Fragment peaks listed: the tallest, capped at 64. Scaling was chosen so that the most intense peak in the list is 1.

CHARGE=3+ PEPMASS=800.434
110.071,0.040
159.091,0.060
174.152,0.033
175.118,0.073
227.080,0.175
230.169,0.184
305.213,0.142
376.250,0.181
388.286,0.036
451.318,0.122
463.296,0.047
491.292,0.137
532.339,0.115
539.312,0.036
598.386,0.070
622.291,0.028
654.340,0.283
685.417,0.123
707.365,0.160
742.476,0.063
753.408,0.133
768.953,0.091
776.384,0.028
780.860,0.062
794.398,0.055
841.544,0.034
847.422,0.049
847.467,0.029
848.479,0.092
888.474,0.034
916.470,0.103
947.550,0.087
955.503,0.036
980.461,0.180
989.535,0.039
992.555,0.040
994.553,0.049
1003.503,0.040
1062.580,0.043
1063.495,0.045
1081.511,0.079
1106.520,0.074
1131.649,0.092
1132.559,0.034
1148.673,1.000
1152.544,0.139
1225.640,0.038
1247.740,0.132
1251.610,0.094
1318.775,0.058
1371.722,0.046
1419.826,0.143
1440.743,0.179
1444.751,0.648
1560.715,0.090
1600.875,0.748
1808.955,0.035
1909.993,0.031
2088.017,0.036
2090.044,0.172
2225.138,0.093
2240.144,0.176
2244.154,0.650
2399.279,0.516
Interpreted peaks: 175.118 y1 +R, 1148.673 y7, 1247.740 y8 +V, 1318.775 y9 +A, 1419.826 y10 +T, 491.292 b1 +[TMTpro]-W, 707.365 b3 +TD, 794.398 b4 +S, 980.461 b6 +AD, 1081.511 b7 +T, 1152.544 b8 +A, 1251.610 b9 +V, 1131.649 y7-NH3, 776.384 b4-H2O, 847.422 b5-H2O, 1063.495 b7-H2O, 463.296 a1, 2399.279 precursor, 159.091 W immonium, 305.213 cleaved tag
Candidates, best first:
- [TMTpro]-WTDSADTAVPMAELK[TMTpro]R (prob. 99%)
Chemical formula: C93[13C]14H173N23[15N]4O32S
Monoisotopic mass: 2398.2812 Da
Matched intensity: 37%
Cleavages seen: 8 of 15
Precursor neutral mass: 2398.280 Da
Order not shown by the fragments: T2-D3, A5-D6, P10-K15

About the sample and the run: The proteins underwent trypsin digestion. Recorded on Orbitrap Exploris 480. Peaks come from MaxQuant's processed lists, in which most multiply charged fragments are given as 1+.